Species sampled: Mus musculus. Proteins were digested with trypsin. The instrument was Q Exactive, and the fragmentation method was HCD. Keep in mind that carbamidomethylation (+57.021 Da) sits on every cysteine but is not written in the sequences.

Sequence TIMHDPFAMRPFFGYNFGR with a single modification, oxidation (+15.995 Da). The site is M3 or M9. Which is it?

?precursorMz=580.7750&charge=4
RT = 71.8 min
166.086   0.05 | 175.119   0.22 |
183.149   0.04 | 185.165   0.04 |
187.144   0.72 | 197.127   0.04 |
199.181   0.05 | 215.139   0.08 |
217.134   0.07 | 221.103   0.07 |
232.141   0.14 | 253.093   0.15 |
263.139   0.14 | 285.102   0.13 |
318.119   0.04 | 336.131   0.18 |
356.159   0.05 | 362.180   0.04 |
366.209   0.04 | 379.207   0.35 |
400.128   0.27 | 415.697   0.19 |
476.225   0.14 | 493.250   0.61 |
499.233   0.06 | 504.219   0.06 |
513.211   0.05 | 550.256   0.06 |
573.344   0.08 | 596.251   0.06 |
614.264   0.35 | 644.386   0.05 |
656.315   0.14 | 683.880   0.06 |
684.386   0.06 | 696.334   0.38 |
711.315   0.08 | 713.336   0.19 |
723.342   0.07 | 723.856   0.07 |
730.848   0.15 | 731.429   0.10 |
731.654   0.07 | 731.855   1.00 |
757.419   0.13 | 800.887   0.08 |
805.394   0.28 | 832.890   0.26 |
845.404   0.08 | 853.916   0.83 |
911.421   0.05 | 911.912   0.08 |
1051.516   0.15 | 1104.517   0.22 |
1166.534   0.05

y11^2+ at 696.334, y12^2+ at 731.855 and y14^2+ at 853.916: consistent with M3, not with M9. It is on M3, making the peptide TIM(ox)HDPFAMRPFFGYNFGR.

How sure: very high, 99%
Fragment annotation: y1 = 175.119 | y2 = 232.141 | y3 = 379.207 | y4 = 493.250 | y5 = 656.315 | y6 = 713.336 | y9 = 1104.517 | y11^2+ = 696.334 | y12^2+ = 731.855 | y13^2+ = 805.394 | y14^2+ = 853.916 | y15^2+ = 911.421 | b2 = 215.139 | b3 = 362.180 | b4 = 499.233 | b5 = 614.264 | b6 = 711.315 | b6^2+ = 356.159 | b12^2+ = 730.848 | b14^2+ = 832.890 | y4-NH3 = 476.225 | y12-NH3^2+ = 723.342 | y14-NH3^2+ = 845.404 | b2-H2O = 197.127 | b5-H2O = 596.251 | a2 = 187.144 | int. HD = 253.093 | int. M(ox)H = 285.102 | int. M(ox)HD = 400.128 | int. IM(ox)HD = 513.211